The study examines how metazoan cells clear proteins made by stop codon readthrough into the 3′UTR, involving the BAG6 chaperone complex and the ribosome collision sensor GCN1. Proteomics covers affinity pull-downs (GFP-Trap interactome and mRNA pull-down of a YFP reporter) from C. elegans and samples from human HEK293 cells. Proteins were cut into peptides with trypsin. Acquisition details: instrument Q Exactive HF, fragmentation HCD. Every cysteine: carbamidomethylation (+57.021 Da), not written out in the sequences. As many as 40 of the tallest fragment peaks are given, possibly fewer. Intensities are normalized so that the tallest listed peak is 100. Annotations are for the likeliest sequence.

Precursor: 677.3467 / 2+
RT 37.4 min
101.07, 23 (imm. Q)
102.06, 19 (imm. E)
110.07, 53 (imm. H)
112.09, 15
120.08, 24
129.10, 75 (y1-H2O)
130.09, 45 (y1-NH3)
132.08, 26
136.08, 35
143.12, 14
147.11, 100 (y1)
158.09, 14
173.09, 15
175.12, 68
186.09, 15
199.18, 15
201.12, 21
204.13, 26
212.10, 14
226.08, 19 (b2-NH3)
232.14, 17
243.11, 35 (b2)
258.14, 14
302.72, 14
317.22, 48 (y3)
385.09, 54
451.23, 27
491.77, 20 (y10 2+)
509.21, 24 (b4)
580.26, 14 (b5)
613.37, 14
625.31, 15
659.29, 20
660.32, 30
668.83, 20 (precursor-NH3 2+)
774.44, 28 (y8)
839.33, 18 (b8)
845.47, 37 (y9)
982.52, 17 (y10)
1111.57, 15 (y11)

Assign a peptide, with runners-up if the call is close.
1. NQEHASGDVVGLK (secure, 99%)

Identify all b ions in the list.
b2, b4, b5 and b8.

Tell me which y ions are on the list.
y1, y3, y8, y9, y10 and y11.

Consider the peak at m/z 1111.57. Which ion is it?
The peak at m/z 1111.57 is the ion y11, which here means the last 11 residues (EHASGDVVGLK), charge 1+.

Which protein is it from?
Zygote defective protein 12 (zyg-12, Q23529, Caenorhabditis elegans), residues 570 to 582.